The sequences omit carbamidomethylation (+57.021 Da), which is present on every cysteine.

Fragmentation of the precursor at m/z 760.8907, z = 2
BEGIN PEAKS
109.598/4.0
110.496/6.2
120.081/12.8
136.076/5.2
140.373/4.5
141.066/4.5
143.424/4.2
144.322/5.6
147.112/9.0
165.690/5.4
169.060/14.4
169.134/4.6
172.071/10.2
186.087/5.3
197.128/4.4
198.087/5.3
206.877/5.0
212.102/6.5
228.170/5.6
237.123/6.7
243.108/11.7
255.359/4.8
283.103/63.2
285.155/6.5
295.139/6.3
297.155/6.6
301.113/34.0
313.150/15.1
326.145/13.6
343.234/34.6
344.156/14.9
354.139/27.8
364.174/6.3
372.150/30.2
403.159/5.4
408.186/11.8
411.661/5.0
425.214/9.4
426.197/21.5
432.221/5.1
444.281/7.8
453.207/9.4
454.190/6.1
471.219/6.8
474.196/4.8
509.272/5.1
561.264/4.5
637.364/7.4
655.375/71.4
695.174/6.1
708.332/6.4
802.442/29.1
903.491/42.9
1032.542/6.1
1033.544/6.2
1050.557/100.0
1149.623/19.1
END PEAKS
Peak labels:
y1	147.112
y3	343.234
y4	444.281
y6	655.375
y7	802.442
y8	903.491
y9	1050.557
y10	1149.623
b3	301.113
b4	372.150
b5	471.219
y2-H2O	228.170
y6-H2O	637.364
y9-H2O	1032.542
b2-H2O	169.060
b3-H2O	283.103
b4-H2O	354.139
b5-H2O	453.207
b5-NH3	454.190
a4	344.156
PV-CO internal	169.134
GN internal	172.071
NA internal	186.087
PV internal	197.128
PN internal	212.102
GNA internal	243.108
NAV internal	285.155
PNT-H2O internal	295.139
PNT internal	313.150
NAVF internal	432.221
PNTPV internal	509.272
imm(F)	120.081
y9-H2O iso1	1033.544
Rank 1: EGNAVFTFPNTPVK
Assignment confidence: 0.99
Molecular formula: C70H105N17O21 | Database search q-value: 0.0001 | Protein's organism: Sparus aurata | Measured neutral mass: 1519.767 Da | Order taken from the database: E1-N3, P9-N10, P12-V13

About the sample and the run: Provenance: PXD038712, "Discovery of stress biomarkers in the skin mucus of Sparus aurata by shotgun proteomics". The sample was sourced from Sparus aurata. Experimental condition: material: skin mucus; treatment: hypoxia. Digestion enzyme: trypsin. Instrument for these spectra: Q Exactive.